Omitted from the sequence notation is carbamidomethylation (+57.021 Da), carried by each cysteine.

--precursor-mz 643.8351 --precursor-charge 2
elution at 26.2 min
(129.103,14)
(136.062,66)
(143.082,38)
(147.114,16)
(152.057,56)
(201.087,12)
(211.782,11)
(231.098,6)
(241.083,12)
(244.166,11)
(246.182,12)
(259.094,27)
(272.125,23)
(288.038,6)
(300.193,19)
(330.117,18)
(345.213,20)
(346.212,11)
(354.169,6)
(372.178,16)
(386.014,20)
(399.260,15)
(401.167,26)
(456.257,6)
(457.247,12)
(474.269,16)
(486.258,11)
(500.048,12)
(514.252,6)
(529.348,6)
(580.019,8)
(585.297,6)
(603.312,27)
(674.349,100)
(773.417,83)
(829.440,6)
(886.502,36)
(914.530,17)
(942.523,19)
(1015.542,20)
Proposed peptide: AAEELVAEQQAK - 99%
Modifications: none | Theoretical neutral mass: 1285.6514 Da | Mass error: +3.3 ppm | Explained intensity: 62% | Backbone bonds with an ion: 9 of 11 | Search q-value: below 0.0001 | Residues the ladder does not order: Q10-A11
Annotation: 674.349: y6; 773.417: y7; 143.082: b2; 886.502: y8; 259.094: EE internal; 603.312: y5; 401.167: b4; 272.125: b3; 1015.542: y9; 372.178: EEL internal; 474.269: y4; 147.114: y1; 129.103: y1-H2O; 241.083: EE-H2O internal; 201.087: AE internal; 457.247: y4-NH3; 486.258: a5; 346.212: y3; 354.169: EEL-H2O internal; 456.257: y4-H2O; 514.252: b5; 585.297: y5-H2O; 231.098: EE-CO internal

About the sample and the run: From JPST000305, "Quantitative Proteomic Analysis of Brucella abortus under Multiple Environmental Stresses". The material is from Brucella abortus. Sample conditions: strain: 104-M; material: cells. The protease used was trypsin. The experiment used Q Exactive as its mass spectrometer.